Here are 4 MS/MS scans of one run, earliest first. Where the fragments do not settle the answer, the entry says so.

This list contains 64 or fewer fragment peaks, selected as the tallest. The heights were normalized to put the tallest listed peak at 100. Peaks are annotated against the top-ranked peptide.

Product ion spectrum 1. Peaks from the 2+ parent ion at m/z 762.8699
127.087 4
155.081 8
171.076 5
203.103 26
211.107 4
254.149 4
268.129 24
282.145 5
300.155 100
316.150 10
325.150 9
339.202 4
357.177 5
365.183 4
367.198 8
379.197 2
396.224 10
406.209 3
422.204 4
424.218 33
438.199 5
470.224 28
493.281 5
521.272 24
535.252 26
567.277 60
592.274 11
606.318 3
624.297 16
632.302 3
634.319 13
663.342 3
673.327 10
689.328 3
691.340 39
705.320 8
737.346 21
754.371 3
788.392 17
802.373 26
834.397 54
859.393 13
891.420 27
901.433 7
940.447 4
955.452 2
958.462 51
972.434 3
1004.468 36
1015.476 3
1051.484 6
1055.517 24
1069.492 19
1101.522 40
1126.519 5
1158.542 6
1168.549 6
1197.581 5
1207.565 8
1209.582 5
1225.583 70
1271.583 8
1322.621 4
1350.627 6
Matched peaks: no ion series assigned
Proposed sequence: unknown

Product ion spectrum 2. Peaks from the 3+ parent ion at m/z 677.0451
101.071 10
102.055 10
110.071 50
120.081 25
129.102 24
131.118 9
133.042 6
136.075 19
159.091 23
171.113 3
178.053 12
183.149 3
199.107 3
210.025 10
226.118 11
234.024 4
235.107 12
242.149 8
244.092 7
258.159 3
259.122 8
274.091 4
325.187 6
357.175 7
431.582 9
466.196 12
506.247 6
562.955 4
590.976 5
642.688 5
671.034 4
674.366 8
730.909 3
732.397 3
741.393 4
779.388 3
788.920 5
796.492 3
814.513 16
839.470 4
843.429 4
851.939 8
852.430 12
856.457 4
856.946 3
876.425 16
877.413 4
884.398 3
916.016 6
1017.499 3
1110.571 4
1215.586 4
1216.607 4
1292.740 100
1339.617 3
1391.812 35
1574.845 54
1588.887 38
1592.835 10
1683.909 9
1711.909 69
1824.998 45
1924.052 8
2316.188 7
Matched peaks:
1017.499 y9
1215.586 y11
258.159 b2
814.513 b7
674.366 b12^2
730.909 b13^2
1574.845 b14
1711.909 b15
856.457 b15^2
1824.998 b16
1924.052 b17
796.492 b7-H2O
1683.909 a15
671.034 precursor-H2O^3
110.071 Imm-H
136.075 Imm-Y
Proposed sequence: RTLKLTTPTYGDLNHLVS (90%)
Modified residues: none
Stretches of unproven order: R1-T2, L3-T7, P8-T9, Y10-D12

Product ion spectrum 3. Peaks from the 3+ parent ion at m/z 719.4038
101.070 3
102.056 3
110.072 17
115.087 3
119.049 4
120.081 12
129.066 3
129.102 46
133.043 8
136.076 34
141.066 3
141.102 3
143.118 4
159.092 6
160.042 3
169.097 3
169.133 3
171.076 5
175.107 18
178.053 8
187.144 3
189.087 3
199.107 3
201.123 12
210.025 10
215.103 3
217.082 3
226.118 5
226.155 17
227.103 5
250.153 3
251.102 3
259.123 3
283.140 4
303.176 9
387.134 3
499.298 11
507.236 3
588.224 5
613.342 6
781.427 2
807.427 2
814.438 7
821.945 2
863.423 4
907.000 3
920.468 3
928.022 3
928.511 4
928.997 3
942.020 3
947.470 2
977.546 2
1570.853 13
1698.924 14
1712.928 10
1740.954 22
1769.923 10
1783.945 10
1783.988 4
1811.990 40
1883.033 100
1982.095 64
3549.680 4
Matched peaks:
175.107 y2
947.470 b8
1570.853 b13
814.438 b14^2
1740.954 b15
1811.990 b16
1883.033 b17
942.020 b17^2
1982.095 b18
283.140 a3
1783.988 a16
226.155 int. KP
101.070 Imm-Q
102.056 Imm-E
110.072 Imm-H
159.092 Imm-W
Proposed sequence: (-17.03)-QQATEHRLKPWLVGLAAVVG (90%)
Modified residues: cyclisation to pyroglutamate on the N-terminus
Stretches of unproven order: Q1-L8, K9-V13, V19-G20

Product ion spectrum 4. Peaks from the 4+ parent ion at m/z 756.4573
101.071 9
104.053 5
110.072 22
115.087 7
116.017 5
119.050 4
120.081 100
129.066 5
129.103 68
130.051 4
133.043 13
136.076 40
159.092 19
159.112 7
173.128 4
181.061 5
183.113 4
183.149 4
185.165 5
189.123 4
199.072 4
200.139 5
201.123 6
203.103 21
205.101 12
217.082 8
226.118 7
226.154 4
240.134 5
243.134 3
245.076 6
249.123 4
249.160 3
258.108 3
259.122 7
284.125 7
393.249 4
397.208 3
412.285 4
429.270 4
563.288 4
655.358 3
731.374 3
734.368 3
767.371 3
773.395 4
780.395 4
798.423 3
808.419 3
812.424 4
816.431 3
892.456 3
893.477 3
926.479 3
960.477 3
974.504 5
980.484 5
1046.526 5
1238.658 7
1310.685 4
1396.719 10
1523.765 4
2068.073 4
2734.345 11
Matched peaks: no ion series assigned
Proposed sequence: no confident match

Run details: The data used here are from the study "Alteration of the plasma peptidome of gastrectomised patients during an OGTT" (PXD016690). Origin (species): Homo sapiens. Experimental condition: material: blood plasma; extract: acetonitrile precipitation and HLB solid-phase extraction (peptides). Note that the peptides were measured with no protease digestion. Instrument = Q Exactive.